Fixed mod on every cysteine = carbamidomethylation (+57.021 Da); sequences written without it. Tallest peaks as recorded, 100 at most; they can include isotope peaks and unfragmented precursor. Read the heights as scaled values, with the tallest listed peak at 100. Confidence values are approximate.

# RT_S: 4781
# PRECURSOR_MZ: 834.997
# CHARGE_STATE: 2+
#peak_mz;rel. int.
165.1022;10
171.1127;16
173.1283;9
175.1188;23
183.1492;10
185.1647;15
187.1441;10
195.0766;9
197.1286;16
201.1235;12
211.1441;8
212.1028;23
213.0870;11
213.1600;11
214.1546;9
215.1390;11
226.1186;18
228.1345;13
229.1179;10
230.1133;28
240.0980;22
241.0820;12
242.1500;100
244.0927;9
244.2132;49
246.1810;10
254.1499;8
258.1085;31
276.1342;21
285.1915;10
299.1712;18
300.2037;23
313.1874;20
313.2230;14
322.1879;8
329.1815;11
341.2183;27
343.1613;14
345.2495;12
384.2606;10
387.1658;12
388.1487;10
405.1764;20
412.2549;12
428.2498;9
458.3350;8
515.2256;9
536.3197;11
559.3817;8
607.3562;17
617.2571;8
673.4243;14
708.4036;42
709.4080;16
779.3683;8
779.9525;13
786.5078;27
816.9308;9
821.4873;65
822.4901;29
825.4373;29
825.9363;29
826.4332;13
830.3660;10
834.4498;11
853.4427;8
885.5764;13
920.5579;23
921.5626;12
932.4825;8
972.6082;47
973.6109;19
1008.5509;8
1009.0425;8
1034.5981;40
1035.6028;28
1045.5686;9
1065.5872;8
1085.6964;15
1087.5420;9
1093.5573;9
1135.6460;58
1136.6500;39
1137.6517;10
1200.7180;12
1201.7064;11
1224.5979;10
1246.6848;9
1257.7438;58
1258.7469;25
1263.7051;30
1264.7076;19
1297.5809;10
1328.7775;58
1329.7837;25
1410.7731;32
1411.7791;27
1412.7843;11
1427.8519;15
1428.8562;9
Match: GAIVAGDISVLNTIVVK
Posterior probability: 99%
Runners-up: none
Modified residues: none | Molecular formula: C75H133N19O23 | Theoretical neutral mass: 1667.9822 Da | Backbone bonds with an ion: 13 of 16 | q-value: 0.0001 | Source protein: 40S ribosomal protein S6 (EHI_013890, C4LXN2) | Observed mass: 1667.979 Da
Peak annotations: a3 = 214.1546 | int(VAG) = 228.1345 | b3 = 242.1500 | int(AGD) = 244.0927 | y2 = 246.1810 | a4 = 313.2230 | int(LNT) = 329.1815 | b4 = 341.2183 | int(VAGD) = 343.1613 | y3 = 345.2495 | a5 = 384.2606 | b5 = 412.2549 | int(VLNT) = 428.2498 | y4 = 458.3350 | y5 = 559.3817 | y6 = 673.4243 | y7 = 786.5078 | y8 = 885.5764 | y9 = 972.6082 | y9 13C = 973.6109 | y10 = 1085.6964 | y11 = 1200.7180 | y12 = 1257.7438 | y12 13C = 1258.7469 | y13 = 1328.7775 | y13 13C = 1329.7837 | y14 = 1427.8519 | y14 13C = 1428.8562
Looks chimeric with: QEFQTNVLTATLFR, charge 2, m/z 834.44; its peaks: y1 = 175.1188 | b2 = 258.1085 | y2 = 322.1879 | b3 = 405.1764 | y4 = 536.3197 | y5 = 607.3562 | y6 = 708.4036 | y7 = 821.4873 | y8 = 920.5579 | y9 = 1034.5981 | y10 = 1135.6460 | y11 = 1263.7051 | y12 = 1410.7731

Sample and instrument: Organism of origin: Entamoeba histolytica HM-1:IMSS. Digestion: trypsin. Spectrometer: Orbitrap Fusion Lumos.